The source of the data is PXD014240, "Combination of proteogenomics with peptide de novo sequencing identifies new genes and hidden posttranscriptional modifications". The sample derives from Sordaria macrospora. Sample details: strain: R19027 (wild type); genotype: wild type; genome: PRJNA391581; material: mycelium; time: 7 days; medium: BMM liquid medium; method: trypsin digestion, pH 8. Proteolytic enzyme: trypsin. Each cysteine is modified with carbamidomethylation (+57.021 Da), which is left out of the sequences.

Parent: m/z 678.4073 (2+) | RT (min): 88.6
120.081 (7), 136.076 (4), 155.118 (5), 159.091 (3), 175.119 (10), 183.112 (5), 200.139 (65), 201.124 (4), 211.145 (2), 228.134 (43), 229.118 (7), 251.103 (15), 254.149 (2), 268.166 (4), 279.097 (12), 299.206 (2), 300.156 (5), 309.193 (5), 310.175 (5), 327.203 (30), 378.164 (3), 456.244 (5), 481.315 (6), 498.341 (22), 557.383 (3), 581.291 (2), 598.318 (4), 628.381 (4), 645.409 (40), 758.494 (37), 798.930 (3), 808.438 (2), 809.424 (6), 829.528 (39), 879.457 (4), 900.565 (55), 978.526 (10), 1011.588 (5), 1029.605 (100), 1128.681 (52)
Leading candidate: NLVEAAIFPLIR (0.99)
Calculated mass: 1354.7973 Da; Precursor mass error: +2.0 ppm; Matched intensity: 87%; Bonds covered: 8 of 11; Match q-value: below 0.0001; Protein: 1-phosphatidylinositol 4-kinase (SMACR_04234, A0A8S8ZMG2); Protein's organism: Sordaria macrospora; Observed mass: 1354.800 Da; Order taken from the database: N1-L2, P9-I11
Assigned peaks: 1029.605 -> y9, 200.139 -> a2, 900.565 -> y8, 1128.681 -> y10, 228.134 -> b2, 645.409 -> y5, 829.528 -> y7, 758.494 -> y6, 327.203 -> b3, 498.341 -> y4, 175.119 -> y1, 120.081 -> immonium F, 229.118 -> internal VE, 481.315 -> y4-NH3, 300.156 -> internal VEA, 1011.588 -> y9-H2O, 456.244 -> b4, 309.193 -> b3-H2O, 310.175 -> b3-NH3, 201.124 -> internal VE-CO, 598.318 -> b6, 628.381 -> y5-NH3, 211.145 -> internal PL, 299.206 -> a3, 581.291 -> b6-NH3